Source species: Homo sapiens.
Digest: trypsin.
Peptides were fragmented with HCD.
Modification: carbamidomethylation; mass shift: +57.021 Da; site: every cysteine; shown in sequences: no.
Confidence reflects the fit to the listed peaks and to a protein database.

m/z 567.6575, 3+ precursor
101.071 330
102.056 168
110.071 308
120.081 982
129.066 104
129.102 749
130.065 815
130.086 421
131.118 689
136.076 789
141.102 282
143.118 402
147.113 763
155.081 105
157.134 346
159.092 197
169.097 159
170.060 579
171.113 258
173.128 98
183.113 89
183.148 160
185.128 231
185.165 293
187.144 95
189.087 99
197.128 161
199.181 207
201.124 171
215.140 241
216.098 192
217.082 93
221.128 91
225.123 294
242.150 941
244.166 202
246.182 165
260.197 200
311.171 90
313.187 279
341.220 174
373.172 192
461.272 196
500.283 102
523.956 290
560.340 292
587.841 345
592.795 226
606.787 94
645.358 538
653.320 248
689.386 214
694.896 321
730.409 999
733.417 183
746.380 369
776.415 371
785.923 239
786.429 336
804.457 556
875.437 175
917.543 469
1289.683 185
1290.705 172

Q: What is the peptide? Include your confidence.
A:
  LQAVDSGLIALRETSK - 99%

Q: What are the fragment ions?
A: 730.409 is y14 2+, 242.150 is b2, 147.113 is y1, 129.102 is y1-H2O, 804.457 is y7, 645.358 is y12 2+, 917.543 is y8, 130.086 is y1-NH3, 587.841 is y11 2+, 786.429 is y15-NH3 2+ isotope, 101.071 is imm Q, 694.896 is y13 2+, 225.123 is b2-NH3, 313.187 is b3, 653.320 is b7-H2O, 785.923 is y15-NH3 2+, 159.092 is y3-H2O 2+, 373.172 is internal-AVDS, 733.417 is y6, 102.056 is imm E, 500.283 is internal-LRET

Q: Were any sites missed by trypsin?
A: Missed cleavage count: 1; located after R12.

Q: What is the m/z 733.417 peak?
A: The peak at m/z 733.417 is y6: the last 6 residues (LRETSK), charge 1+.